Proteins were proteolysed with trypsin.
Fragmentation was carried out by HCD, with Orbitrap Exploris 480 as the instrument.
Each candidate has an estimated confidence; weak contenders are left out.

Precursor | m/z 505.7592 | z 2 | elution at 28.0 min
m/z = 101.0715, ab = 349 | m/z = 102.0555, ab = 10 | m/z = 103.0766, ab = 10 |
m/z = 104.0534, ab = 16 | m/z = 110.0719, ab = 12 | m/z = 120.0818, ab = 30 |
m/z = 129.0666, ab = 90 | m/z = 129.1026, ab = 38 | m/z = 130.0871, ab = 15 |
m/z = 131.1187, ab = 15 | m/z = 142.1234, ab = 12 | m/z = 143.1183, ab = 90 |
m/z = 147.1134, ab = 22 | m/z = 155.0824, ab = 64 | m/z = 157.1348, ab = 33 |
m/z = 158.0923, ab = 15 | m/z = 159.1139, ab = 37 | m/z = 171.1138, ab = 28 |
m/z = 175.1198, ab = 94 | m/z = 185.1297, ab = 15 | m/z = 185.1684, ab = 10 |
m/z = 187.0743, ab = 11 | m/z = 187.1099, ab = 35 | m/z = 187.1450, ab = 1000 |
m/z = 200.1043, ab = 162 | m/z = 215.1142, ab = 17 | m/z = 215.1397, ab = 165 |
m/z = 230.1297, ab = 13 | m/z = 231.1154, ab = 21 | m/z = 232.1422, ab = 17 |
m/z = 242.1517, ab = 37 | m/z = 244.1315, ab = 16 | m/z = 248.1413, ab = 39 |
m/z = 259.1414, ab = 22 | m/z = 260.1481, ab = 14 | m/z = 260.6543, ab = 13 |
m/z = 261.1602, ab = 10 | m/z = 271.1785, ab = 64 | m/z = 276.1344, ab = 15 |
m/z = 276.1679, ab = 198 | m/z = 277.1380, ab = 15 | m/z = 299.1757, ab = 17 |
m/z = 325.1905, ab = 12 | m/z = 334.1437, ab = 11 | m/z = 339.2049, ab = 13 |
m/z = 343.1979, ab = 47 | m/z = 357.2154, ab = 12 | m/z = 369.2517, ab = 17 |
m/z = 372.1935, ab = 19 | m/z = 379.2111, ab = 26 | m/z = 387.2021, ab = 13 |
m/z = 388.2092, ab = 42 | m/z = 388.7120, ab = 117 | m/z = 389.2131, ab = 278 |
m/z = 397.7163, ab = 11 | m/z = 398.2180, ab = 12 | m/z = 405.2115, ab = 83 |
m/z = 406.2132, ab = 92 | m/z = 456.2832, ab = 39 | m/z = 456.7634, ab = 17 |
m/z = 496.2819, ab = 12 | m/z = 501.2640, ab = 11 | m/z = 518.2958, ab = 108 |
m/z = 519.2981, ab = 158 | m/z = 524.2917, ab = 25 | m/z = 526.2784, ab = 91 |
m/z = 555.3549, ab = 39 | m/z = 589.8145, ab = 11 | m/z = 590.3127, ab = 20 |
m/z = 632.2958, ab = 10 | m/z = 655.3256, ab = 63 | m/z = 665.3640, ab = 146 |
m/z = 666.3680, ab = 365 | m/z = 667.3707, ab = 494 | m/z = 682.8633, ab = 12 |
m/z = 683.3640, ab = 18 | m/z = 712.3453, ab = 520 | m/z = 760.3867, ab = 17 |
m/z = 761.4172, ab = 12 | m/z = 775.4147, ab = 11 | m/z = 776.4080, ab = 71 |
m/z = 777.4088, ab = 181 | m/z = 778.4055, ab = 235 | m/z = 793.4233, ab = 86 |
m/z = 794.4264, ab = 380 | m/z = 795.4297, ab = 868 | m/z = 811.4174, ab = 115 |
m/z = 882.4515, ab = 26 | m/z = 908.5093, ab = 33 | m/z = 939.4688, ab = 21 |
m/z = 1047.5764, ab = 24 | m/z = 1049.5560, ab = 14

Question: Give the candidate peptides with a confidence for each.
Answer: AGAVGEFFGR (prob. 0.99)

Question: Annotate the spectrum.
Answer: 101.0715 = a2 | 102.0555 = imm(E) | 120.0818 = imm(F) | 129.0666 = b2 | 158.0923 = y1-NH3 | 175.1198 = y1 | 200.1043 = b3 | 215.1142 = y2-NH3 | 232.1422 = y2 | 271.1785 = a4 | 299.1757 = b4 | 334.1437 = int(GEF) | 379.2111 = y3 | 406.2132 = y7^2 | 526.2784 = y4 | 655.3256 = y5 | 712.3453 = y6 | 811.4174 = y7 | 882.4515 = y8 | 939.4688 = y9
Probably co-isolated: TLQFLETR (2+, m/z 504.28): 215.1397 = b2 | 276.1679 = y2 | 343.1979 = b3 | 405.2115 = y3 | 518.2958 = y4 | 665.3640 = y5 | 793.4233 = y6